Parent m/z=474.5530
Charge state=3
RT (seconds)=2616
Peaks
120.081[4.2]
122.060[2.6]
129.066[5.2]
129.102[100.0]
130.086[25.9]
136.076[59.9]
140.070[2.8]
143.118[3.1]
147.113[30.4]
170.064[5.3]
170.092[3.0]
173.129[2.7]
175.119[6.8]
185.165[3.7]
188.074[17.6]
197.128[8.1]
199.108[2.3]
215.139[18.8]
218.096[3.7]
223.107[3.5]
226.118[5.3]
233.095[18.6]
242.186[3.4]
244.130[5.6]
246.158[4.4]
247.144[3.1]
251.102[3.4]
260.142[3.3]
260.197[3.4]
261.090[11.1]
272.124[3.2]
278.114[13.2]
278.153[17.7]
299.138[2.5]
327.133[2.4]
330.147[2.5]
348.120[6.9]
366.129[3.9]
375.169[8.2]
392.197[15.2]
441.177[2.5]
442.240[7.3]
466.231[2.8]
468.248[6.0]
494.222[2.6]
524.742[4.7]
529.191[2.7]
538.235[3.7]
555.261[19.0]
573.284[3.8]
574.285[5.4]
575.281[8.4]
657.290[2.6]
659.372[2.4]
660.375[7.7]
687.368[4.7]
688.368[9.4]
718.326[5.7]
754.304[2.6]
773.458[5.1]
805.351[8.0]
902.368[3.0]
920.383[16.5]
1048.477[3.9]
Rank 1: MEIKDSYYNMK
Confidence: 99%
Runners-up: none found
Modified residues: none
Elemental formula: C62H96N14O20S2
Theoretical neutral mass: 1420.6367 Da
Mass error: +0.3 ppm
Explained intensity: 69%
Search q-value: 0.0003
Taxon: Treponema denticola
Order not fixed by the main ion series: M1-E2
Peak annotations: 129.102: y1-H2O, 130.086: y1-NH3, 136.076: imm. Y, 147.113: y1, 223.107: internal SY-CO, 233.095: a2, 242.186: internal IK, 244.130: internal KD, 251.102: internal SY, 260.142: y2-H2O, 261.090: b2, 278.114: internal YN, 278.153: y2, 299.138: internal YY-CO, 327.133: internal YY, 348.120: internal DSY-H2O, 366.129: internal DSY, 375.169: y3-NH3, 392.197: y3, 441.177: internal YYN, 494.222: internal KDSY, 524.742: y8++, 529.191: internal DSYY, 538.235: y4-NH3, 555.261: y4, 718.326: y5, 805.351: y6, 902.368: y7-H2O, 920.383: y7, 1048.477: y8

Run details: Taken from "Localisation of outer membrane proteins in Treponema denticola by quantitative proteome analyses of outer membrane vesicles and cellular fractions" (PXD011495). Organism of origin: Treponema denticola ATCC 35405. The sample: strain: ATCC 35405. Cleaved with trypsin. Acquisition was done on Q Exactive.